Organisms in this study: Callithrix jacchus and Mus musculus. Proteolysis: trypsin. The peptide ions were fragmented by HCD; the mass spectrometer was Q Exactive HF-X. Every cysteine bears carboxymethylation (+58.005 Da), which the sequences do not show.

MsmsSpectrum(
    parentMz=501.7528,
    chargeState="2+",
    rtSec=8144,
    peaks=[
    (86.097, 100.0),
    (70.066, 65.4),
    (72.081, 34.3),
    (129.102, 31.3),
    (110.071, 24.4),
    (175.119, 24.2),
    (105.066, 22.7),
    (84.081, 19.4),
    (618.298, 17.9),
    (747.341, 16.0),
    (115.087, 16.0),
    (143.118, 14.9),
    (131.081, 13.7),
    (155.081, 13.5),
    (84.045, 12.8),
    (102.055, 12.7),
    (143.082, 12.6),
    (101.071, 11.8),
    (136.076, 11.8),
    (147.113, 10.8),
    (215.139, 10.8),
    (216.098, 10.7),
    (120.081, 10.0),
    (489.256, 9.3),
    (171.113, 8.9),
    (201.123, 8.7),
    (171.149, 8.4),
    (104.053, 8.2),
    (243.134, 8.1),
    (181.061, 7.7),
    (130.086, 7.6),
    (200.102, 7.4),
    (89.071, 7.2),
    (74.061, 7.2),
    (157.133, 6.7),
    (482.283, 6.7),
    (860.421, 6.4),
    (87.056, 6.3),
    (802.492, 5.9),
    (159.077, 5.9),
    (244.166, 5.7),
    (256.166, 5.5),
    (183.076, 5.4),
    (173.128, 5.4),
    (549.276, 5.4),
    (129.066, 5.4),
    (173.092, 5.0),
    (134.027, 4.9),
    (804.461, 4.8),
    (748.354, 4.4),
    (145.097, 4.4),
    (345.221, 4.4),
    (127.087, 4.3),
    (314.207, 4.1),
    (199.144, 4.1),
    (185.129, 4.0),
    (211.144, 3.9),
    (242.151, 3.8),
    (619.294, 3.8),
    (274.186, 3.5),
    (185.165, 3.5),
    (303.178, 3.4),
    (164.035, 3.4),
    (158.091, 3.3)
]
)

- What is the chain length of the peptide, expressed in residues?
  Peptide length = 8 residues.

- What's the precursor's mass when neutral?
  Applying (m/z − 1.00728) × 2 yields 1001.491 Da.

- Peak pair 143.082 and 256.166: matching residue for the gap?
  Between the peaks lies a gap of 113.084, matching leucine or isoleucine (L/I), for which the residue mass is 113.084.

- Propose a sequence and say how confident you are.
  #1 AALEEWQR (confidence 99%)

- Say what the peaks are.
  {"86.10": "Imm-L/I", "175.12": "y1", "618.30": "y4", "747.34": "y5", "115.09": "a2", "84.05": "Imm-E-H2O", "102.06": "Imm-E", "143.08": "b2", "101.07": "Imm-Q", "489.26": "y3", "860.42": "y6", "256.17": "b3", "303.18": "y2", "158.09": "y1-NH3"}

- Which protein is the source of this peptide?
  MAP7 domain containing 1 (MAP7D1, A0A5F4W0Y0, Callithrix jacchus), residues 194 to 201.

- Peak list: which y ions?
  y1, y2, y3, y4, y5 and y6.

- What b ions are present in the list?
  b2 and b3.

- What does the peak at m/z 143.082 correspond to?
  At m/z 143.082 the ion is b2, which denotes the first 2 residues (AA), charge 1+.